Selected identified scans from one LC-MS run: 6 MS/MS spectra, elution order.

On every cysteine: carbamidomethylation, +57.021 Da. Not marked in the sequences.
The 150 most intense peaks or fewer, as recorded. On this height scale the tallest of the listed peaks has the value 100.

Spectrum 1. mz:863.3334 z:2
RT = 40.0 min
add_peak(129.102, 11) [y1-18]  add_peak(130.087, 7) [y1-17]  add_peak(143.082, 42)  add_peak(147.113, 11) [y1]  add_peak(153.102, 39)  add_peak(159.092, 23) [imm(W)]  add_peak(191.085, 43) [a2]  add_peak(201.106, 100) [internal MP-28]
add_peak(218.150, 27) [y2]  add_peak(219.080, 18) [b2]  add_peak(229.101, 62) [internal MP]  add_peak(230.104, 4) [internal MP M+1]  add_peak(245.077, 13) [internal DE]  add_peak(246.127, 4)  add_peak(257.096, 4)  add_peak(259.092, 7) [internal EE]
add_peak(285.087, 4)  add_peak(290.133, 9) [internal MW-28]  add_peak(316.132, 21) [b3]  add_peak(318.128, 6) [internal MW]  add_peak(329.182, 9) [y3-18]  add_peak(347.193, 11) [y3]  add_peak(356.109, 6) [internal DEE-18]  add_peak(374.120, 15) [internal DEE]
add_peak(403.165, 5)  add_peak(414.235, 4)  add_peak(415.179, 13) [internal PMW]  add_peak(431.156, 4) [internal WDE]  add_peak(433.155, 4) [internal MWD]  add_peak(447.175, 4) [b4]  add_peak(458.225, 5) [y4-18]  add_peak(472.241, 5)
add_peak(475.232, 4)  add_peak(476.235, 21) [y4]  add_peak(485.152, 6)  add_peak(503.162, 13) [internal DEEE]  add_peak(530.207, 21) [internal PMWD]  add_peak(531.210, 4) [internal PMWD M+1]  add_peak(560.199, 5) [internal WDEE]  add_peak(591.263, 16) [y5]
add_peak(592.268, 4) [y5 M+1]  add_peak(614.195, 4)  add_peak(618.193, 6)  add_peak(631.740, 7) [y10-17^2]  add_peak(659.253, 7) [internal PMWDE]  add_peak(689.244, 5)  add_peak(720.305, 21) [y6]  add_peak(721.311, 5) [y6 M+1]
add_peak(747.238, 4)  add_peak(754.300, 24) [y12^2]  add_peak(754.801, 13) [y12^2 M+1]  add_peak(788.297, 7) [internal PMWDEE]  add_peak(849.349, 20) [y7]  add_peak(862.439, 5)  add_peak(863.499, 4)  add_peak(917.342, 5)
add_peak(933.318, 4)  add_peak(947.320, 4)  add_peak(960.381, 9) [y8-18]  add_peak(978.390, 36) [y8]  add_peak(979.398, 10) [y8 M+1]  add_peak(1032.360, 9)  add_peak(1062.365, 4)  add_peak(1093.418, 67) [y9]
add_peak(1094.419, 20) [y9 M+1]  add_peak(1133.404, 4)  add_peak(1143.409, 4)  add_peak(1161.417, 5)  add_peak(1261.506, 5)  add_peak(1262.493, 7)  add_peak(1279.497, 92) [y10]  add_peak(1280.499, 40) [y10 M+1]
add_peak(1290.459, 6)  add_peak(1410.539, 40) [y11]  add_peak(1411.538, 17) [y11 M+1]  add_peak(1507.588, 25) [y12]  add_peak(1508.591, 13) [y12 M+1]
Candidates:
- SMPMWDEEEDEEAK, 0.99

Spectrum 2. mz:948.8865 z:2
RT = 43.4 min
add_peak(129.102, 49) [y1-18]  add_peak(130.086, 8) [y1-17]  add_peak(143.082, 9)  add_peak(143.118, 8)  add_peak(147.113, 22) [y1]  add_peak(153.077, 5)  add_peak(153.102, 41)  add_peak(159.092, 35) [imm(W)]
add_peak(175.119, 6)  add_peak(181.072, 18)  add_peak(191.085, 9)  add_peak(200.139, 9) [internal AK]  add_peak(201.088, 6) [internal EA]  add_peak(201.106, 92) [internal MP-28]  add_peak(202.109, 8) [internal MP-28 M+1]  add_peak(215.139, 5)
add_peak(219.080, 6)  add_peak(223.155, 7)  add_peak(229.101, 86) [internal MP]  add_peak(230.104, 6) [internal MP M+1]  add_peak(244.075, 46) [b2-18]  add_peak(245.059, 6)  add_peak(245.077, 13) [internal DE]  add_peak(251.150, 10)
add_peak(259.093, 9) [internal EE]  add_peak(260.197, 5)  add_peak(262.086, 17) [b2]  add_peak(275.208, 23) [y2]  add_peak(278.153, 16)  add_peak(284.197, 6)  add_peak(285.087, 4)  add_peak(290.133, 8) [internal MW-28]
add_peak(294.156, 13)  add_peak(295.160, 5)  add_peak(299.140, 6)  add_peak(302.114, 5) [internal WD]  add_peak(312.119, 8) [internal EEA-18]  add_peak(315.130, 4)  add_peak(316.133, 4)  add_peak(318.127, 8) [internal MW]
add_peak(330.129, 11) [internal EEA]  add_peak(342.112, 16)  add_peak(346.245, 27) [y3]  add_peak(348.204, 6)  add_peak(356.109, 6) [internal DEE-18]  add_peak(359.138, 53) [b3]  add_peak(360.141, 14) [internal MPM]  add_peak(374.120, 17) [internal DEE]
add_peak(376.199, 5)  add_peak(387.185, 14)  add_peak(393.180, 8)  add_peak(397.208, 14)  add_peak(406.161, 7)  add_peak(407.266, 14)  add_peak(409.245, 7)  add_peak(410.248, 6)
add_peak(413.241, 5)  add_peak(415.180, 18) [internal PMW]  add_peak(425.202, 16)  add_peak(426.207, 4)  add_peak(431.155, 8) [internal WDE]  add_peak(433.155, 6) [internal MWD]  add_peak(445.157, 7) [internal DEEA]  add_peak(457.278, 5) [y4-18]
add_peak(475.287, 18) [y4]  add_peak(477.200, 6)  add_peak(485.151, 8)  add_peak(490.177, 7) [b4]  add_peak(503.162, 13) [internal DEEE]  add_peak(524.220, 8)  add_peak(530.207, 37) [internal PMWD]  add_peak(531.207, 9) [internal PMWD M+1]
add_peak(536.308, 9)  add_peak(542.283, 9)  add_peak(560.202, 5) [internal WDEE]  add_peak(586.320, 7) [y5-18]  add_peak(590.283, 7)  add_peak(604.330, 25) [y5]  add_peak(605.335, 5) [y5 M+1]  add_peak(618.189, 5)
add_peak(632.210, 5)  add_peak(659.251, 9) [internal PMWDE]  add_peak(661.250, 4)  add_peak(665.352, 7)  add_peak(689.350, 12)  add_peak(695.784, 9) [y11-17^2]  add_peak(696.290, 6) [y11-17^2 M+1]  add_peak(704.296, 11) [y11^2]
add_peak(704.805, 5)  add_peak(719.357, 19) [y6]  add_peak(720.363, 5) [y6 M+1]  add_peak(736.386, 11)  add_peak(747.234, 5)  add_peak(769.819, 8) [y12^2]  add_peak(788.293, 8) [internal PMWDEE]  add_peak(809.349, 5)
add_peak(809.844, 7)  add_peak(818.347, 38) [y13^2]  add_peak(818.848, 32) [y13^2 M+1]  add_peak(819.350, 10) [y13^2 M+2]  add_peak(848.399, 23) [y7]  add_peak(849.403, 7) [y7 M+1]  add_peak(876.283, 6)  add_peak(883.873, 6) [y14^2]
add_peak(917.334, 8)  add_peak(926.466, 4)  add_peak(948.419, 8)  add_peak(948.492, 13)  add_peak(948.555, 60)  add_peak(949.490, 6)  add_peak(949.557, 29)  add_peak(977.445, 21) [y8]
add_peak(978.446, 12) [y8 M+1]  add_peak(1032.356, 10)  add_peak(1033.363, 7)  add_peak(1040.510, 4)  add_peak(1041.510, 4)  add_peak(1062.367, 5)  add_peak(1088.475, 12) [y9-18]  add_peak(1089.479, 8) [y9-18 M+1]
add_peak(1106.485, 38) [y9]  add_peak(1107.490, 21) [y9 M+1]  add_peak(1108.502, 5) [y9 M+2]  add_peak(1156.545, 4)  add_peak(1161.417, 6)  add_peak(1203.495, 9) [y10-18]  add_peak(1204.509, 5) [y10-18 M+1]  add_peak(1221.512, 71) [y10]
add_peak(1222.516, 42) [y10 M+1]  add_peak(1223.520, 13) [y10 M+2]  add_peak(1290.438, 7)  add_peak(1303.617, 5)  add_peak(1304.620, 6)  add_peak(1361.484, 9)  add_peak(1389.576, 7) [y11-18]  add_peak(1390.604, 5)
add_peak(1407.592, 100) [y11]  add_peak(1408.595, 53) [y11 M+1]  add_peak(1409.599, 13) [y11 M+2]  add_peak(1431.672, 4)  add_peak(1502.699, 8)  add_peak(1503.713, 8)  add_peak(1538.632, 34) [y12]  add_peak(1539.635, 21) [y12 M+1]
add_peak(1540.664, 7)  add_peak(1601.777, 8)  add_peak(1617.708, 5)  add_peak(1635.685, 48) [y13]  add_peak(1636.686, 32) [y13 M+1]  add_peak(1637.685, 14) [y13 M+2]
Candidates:
- (carb)-SMPMWDEEEDEEAKK, 0.99

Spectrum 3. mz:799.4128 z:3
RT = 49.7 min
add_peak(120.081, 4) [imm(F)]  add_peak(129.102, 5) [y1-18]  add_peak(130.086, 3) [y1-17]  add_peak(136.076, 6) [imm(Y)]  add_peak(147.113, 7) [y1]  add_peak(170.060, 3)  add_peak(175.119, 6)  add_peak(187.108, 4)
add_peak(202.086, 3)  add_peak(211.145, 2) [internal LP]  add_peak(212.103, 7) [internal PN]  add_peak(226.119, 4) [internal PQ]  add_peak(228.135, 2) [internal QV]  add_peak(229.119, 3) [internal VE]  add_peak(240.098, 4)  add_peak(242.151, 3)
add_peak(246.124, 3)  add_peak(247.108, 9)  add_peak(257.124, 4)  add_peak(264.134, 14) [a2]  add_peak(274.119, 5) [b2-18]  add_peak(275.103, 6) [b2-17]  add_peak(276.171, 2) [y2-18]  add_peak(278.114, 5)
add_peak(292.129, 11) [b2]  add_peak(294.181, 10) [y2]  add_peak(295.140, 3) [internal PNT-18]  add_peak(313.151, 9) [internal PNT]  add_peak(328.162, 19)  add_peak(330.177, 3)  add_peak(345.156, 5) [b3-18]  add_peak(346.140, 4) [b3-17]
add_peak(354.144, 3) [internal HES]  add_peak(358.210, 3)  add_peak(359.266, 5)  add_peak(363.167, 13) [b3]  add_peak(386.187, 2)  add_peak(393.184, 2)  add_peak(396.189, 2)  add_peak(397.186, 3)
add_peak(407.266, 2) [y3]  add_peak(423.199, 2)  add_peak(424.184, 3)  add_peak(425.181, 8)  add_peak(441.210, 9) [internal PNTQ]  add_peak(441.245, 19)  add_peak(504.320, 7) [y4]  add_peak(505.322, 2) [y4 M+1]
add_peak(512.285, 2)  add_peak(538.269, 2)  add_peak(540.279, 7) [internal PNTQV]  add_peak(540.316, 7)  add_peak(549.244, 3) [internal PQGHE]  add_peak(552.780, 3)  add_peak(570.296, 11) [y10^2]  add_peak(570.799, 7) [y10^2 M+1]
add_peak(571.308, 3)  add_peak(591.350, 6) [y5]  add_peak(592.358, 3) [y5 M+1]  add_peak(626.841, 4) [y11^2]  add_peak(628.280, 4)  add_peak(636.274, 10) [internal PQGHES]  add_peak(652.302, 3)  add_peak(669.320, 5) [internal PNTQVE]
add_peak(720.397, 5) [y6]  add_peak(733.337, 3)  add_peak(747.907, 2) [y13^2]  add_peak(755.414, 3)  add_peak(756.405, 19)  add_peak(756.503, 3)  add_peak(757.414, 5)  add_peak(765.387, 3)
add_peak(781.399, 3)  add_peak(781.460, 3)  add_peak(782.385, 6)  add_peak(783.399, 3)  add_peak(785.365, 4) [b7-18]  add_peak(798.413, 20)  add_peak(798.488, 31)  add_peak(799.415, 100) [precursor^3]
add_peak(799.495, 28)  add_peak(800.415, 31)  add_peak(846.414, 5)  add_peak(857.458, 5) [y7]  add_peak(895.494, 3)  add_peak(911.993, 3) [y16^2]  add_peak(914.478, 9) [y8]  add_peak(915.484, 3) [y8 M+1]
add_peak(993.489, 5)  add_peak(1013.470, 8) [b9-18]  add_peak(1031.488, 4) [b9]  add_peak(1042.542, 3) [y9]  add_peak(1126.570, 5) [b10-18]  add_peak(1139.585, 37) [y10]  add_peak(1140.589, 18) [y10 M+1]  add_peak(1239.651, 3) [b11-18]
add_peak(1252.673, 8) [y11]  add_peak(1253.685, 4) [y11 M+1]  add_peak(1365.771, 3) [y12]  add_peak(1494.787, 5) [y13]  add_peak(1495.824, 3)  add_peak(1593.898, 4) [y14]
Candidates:
- QYAPNTQVEILPQGHESPIFK, 0.99

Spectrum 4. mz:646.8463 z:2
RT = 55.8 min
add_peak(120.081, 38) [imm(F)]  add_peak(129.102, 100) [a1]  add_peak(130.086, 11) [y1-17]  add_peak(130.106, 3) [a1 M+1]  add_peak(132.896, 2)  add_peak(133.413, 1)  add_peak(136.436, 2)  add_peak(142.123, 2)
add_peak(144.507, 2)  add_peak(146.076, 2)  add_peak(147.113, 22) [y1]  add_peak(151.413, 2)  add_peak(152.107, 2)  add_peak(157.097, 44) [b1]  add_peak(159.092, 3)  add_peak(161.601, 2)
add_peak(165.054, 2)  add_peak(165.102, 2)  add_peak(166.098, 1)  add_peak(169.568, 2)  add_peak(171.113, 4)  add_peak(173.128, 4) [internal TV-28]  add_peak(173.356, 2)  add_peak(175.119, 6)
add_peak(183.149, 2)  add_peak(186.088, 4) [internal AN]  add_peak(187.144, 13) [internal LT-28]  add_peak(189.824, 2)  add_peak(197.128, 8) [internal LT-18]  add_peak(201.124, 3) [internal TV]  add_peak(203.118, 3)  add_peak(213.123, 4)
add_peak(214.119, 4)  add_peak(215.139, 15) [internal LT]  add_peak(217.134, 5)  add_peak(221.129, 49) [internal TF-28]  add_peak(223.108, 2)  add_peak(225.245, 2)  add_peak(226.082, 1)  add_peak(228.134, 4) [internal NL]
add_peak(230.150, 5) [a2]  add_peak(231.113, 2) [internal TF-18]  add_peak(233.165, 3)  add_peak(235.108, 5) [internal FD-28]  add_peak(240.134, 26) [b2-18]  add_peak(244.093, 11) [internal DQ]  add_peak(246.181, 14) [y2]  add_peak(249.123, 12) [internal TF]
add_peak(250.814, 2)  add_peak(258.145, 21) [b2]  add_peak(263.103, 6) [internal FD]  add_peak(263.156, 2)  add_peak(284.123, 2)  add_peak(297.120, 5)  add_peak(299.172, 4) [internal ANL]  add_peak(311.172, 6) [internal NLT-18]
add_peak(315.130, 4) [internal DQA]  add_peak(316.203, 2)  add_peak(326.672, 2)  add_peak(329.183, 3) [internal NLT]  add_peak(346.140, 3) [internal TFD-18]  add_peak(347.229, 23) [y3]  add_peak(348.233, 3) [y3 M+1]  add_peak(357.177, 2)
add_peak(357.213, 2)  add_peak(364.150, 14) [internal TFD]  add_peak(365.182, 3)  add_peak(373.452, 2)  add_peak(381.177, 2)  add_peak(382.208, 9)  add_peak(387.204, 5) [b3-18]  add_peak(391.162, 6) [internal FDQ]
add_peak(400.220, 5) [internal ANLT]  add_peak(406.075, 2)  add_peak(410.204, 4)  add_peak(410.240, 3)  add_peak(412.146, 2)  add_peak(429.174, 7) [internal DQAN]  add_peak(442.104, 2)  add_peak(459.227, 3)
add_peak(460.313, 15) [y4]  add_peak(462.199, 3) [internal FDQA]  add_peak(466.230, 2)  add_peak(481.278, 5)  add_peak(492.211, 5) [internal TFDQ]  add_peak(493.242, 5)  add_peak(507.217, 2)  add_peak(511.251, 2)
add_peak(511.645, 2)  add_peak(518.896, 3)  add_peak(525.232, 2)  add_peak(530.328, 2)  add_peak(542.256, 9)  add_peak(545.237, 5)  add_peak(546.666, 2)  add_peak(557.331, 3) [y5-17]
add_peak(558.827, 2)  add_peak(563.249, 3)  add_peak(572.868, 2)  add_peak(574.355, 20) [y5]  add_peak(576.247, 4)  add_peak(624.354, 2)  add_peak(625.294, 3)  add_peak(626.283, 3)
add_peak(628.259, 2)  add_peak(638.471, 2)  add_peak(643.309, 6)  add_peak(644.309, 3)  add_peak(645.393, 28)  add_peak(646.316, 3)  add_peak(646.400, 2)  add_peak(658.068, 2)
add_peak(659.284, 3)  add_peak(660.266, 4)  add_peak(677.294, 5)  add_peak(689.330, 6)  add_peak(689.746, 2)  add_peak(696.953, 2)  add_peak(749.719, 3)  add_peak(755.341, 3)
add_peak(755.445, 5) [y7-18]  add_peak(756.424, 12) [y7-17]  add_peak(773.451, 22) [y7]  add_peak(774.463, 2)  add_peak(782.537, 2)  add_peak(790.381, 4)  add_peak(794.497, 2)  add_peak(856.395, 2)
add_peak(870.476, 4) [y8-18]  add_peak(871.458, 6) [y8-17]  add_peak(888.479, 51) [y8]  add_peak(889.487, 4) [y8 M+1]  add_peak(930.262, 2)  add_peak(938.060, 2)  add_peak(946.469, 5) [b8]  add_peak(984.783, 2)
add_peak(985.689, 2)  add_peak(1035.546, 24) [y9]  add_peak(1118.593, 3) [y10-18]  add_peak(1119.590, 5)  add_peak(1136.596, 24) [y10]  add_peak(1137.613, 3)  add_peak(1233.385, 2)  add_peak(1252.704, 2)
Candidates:
- (carb)-ITFDQANLTVK, 0.99

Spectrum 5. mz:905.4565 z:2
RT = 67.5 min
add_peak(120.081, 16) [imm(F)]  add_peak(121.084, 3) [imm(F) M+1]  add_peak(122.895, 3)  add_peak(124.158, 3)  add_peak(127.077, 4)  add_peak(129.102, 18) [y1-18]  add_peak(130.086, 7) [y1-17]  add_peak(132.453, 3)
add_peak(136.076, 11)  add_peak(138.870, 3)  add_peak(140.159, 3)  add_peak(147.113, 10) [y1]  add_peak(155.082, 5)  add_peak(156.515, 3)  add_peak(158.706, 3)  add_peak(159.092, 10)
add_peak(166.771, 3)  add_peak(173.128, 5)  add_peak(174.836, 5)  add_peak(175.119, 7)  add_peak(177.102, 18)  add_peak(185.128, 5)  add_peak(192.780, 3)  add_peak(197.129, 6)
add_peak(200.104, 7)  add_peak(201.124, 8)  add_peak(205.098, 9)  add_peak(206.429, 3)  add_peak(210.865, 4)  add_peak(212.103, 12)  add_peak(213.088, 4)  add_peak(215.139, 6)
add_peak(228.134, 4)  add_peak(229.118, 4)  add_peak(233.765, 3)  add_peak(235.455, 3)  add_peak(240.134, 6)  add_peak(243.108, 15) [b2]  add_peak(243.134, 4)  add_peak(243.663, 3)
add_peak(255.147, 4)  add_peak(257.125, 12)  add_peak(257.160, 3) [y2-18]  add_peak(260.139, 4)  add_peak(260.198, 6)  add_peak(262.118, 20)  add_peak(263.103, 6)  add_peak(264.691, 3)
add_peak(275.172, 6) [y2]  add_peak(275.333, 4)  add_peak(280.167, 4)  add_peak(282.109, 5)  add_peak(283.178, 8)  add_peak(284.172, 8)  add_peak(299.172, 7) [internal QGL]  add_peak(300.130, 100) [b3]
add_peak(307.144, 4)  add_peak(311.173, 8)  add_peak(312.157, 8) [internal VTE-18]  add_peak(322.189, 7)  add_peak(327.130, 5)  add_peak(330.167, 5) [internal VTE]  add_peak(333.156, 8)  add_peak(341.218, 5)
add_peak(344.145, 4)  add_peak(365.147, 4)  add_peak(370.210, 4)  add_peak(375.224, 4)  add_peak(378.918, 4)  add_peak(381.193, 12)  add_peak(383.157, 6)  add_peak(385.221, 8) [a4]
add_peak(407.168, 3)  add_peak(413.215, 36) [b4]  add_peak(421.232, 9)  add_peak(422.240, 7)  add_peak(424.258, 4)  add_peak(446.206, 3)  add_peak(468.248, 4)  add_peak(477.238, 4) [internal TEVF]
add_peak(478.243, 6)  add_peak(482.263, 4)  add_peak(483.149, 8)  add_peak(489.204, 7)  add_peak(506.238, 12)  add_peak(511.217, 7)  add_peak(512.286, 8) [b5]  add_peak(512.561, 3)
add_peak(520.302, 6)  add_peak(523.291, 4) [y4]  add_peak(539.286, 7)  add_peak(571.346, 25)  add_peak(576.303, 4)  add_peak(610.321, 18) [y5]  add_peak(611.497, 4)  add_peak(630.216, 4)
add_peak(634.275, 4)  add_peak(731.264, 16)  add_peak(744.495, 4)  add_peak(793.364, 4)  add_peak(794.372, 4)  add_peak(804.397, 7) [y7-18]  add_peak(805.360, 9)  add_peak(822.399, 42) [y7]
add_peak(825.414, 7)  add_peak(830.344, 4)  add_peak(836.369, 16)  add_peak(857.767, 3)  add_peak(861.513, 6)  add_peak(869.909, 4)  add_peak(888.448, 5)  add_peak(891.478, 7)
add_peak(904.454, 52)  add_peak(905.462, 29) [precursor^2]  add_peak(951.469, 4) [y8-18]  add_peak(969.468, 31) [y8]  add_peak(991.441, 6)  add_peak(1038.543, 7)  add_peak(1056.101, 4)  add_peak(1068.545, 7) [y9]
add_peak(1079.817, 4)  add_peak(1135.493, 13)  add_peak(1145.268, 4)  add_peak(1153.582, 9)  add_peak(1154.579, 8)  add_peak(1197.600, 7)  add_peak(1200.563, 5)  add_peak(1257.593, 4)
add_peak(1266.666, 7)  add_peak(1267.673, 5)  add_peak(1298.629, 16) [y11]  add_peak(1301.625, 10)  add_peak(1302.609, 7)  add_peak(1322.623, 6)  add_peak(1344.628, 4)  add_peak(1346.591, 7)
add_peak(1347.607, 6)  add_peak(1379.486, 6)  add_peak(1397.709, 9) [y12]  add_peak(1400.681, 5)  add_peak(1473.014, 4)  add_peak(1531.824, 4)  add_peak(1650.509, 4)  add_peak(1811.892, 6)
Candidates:
- (carb)-AQGLVTEVFPDSTFQK, 0.99

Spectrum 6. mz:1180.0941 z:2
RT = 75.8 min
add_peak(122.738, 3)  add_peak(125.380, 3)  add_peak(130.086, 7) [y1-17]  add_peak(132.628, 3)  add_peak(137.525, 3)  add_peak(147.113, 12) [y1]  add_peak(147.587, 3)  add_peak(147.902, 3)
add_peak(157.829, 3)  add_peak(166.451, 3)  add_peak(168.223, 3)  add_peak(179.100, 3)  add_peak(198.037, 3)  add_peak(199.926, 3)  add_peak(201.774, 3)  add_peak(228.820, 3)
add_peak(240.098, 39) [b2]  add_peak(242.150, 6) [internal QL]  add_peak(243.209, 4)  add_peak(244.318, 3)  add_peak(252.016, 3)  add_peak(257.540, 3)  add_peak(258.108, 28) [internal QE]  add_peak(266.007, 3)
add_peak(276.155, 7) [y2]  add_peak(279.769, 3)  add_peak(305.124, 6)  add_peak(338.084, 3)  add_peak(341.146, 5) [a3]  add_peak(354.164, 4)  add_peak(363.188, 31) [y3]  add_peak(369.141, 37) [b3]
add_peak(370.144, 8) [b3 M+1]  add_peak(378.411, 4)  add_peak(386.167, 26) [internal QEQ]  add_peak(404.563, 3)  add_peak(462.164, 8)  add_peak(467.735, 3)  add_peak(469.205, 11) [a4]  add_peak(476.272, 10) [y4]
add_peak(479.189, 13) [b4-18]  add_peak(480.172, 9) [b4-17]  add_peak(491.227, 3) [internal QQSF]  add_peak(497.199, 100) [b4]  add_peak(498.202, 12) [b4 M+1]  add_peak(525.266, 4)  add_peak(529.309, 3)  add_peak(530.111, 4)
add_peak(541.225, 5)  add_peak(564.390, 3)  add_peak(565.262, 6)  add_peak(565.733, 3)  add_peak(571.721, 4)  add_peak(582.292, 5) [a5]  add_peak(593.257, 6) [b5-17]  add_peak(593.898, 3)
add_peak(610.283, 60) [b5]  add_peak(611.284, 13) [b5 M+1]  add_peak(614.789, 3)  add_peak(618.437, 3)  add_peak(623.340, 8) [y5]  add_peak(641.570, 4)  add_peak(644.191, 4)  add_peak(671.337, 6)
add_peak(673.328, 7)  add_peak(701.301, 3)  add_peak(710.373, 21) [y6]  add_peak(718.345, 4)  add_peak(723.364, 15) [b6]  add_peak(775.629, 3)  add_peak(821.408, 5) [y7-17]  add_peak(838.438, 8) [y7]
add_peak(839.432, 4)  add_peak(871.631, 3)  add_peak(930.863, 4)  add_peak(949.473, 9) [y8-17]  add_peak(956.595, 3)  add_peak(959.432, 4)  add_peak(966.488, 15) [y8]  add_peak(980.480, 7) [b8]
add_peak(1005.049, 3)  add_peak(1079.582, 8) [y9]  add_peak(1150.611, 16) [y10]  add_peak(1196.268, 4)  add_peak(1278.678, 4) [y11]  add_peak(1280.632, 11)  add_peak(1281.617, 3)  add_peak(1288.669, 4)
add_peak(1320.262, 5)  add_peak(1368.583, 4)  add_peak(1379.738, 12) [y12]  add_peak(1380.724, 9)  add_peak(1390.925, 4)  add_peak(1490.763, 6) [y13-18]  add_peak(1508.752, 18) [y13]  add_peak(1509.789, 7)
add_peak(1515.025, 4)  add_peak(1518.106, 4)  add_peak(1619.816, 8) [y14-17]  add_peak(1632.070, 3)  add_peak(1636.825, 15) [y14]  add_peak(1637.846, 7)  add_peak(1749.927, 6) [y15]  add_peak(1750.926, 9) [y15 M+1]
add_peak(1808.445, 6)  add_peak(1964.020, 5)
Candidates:
- (pyro)-QQEQLLQETQALQQSFLSEK, 0.99

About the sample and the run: Sample from Homo sapiens. The sample: clinical group: histologically normal; time: adult; material: monocytes; extract: basic reversed-phase peptide fractionation; method: basic reversed-phase fractionation, LTQ Orbitrap Elite; fraction: 15. Fragmentation used: HCD.